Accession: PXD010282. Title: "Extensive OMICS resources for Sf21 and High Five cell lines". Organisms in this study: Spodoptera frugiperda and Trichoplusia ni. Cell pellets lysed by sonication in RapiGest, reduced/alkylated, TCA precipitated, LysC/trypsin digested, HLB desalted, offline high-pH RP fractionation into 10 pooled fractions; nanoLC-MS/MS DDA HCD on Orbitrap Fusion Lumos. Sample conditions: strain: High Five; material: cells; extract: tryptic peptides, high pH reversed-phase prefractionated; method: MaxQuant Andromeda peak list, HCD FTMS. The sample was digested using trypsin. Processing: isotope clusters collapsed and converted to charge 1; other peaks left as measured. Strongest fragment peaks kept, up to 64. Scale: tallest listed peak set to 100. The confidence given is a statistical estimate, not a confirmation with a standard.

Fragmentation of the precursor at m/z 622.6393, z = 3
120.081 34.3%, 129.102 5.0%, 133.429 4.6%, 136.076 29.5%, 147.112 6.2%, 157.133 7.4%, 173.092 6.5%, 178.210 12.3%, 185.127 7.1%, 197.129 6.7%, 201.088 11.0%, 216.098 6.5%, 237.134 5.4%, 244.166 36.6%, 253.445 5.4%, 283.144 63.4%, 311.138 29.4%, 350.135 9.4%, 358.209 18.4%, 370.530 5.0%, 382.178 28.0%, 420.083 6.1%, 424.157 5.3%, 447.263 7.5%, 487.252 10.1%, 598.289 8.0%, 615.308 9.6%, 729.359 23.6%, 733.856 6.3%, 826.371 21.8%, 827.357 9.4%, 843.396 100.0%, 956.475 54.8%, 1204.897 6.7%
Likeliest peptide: FYALTNAEINNQENPK [0.99]
PTMs: none
Chemical formula: C82H124N22O28
Precursor mass error: +0.3 ppm
Intensity explained: 86%
Bonds covered: 10 of 15
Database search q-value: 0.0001
Precursor neutral mass: 1864.896 Da
Residues the ladder does not order: F1-Y2, L4-E8
Peak annotations:
- y7, 843.396
- a2, 283.144
- y8, 956.475
- y2, 244.166
- immonium F, 120.081
- immonium Y, 136.076
- b2, 311.138
- b3, 382.178
- y6, 729.359
- y7-17, 826.371
- y3, 358.209
- int AE, 201.088
- y4, 487.252
- y5, 615.308
- y5-17, 598.289
- int AL-28, 157.133
- int AL, 185.127
- int TN, 216.098
- int AE-28, 173.092
- y13-18^2, 733.856
- y1, 147.112
- y1-18, 129.102